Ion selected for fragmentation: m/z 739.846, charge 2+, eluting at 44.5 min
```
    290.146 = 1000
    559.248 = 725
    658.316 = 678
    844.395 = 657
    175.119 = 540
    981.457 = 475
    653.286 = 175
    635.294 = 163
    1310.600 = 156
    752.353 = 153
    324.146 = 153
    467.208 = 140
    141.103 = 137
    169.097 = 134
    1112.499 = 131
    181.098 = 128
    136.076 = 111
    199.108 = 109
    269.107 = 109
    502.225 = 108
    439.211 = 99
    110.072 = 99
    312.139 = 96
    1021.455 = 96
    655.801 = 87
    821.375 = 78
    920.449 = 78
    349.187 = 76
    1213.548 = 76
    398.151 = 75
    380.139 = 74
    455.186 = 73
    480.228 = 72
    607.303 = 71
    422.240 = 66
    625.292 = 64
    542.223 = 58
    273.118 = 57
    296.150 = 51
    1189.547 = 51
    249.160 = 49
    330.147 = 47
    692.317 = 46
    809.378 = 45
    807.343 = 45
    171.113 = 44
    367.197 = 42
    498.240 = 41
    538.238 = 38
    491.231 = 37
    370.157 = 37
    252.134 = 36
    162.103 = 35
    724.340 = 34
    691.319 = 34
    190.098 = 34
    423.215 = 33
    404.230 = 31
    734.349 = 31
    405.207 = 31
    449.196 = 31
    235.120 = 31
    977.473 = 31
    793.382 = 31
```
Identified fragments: 175.119 is y1 | 290.146 is y2 | 502.225 is y4 | 559.248 is y5 | 658.316 is y6 | 844.395 is y7 | 981.457 is y8 | 491.231 is y8++ | 1112.499 is y9 | 1213.548 is y10 | 1310.600 is y11 | 655.801 is y11++ | 691.319 is y12++ | 169.097 is b2 | 367.197 is b4 | 498.240 is b5 | 635.294 is b6 | 821.375 is b7 | 920.449 is b8 | 977.473 is b9 | 1189.547 is b11 | 273.118 is y2-NH3 | 542.223 is y5-NH3 | 349.187 is b4-H2O | 480.228 is b5-H2O | 141.103 is a2 | 607.303 is a6 | 793.382 is a7 | 171.113 is int. PT-CO | 181.098 is int. PT-H2O | 199.108 is int. PT | 269.107 is int. MH | 296.150 is int. HW-CO | 312.139 is int. PTM-H2O | 324.146 is int. HW | 330.147 is int. PTM | 370.157 is int. TMH | 423.215 is int. HWV | 455.186 is int. MHW | 467.208 is int. PTMH | 653.286 is int. PTMHW | 752.353 is int. PTMHWV | 110.072 is immonium H
Peptide matches:
1. PAPTMHWVGPDDR	0.99
Modifications: none
Share of listed intensity explained: 87%
Cleavages seen: 11 of 12
From protein: Leucine-rich repeat and fibronectin type-III domain-containing protein 4 (LRFN4, Q6PJG9)

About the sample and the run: The biological source of the sample is Homo sapiens. Fragmentation type: HCD.